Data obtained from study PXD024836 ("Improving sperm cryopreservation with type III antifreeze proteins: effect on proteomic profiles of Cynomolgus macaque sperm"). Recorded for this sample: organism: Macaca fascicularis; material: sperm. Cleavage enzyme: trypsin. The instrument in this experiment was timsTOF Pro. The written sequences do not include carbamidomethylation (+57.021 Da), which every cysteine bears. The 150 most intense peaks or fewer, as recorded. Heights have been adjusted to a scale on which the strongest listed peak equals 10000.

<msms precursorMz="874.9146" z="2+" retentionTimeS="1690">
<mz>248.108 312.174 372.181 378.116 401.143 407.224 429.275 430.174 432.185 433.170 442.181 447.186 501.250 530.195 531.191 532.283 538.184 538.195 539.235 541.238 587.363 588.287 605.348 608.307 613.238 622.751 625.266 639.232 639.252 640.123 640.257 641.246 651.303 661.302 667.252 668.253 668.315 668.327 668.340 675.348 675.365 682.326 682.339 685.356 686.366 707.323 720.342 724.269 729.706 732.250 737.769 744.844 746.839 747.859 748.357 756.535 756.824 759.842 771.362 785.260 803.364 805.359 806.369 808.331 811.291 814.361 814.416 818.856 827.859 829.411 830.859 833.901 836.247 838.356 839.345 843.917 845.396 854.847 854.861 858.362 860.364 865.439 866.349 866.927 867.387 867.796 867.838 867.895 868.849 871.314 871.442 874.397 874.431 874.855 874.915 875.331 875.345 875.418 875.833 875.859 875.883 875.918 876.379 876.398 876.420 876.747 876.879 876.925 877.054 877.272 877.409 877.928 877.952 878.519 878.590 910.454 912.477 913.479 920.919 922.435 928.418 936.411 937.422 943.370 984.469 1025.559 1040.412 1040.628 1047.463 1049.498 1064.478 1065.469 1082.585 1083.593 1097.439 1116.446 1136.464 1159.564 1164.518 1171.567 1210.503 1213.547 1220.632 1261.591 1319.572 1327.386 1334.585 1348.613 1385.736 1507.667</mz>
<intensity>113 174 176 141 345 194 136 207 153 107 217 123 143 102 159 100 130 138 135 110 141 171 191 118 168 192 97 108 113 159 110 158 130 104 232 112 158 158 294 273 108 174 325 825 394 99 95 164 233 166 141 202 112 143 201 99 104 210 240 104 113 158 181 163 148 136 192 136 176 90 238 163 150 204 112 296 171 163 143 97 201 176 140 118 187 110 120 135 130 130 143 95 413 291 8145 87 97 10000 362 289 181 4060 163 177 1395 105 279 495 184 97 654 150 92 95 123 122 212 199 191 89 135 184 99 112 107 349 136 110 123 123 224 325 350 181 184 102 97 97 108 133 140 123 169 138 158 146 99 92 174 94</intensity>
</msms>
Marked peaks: y6 (685.356), y8 +VQ (912.477), y9 +L (1025.559), y10 +G (1082.585), b4 (401.143), b5 +E (530.195), b6 +H (667.252), b7 +G (724.269), b9 +LV (936.411), b10 +Q (1064.478), y6-NH3 (668.340), b10-NH3 (1047.463), a6 (639.252), p²⁺ (874.915), b6 isotope (668.253), p²⁺ isotope (875.418), y8 isotope (913.479), b9 isotope (937.422), y10 isotope (1083.593)
Putative IDs:
#1 PGMDEHGLVQPGEVQR, leaning, 80%
#2 another sequence or form, doubtful, 20%